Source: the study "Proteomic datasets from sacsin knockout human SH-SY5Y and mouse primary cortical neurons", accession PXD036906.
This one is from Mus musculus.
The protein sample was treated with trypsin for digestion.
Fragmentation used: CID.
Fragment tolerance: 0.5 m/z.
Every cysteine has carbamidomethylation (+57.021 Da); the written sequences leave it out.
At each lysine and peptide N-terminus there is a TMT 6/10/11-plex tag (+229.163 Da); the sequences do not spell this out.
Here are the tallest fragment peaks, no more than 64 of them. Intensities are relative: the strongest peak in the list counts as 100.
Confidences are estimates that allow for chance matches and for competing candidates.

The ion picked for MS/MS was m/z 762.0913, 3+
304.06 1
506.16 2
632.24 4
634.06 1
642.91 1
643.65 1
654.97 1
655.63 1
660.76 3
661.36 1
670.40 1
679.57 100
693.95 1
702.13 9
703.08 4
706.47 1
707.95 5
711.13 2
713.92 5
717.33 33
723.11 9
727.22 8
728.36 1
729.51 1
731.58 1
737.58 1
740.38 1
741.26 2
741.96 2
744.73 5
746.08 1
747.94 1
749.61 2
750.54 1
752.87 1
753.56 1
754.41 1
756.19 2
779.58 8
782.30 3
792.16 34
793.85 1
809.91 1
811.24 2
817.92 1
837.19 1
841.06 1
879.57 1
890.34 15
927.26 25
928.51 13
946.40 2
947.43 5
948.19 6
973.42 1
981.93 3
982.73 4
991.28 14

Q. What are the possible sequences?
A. LVDAVGDTKPQPVDSWV
Certainty: near certain

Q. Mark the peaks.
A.
* 506.16 = y4
* 679.57 = b9(2+)
* 702.13 = y6
* 703.08 = y6 iso1
* 727.22 = b5
* 728.36 = b5 iso1
* 779.58 = y12(2+)
* 792.16 = b11(2+)
* 890.34 = b13(2+)
* 927.26 = y8
* 947.43 = b14(2+)
* 981.93 = b15-H2O(2+)
* 991.28 = b15(2+)

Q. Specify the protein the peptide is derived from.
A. Splicing regulator ARVCF (Arvcf, P98203), residues 946 to 962.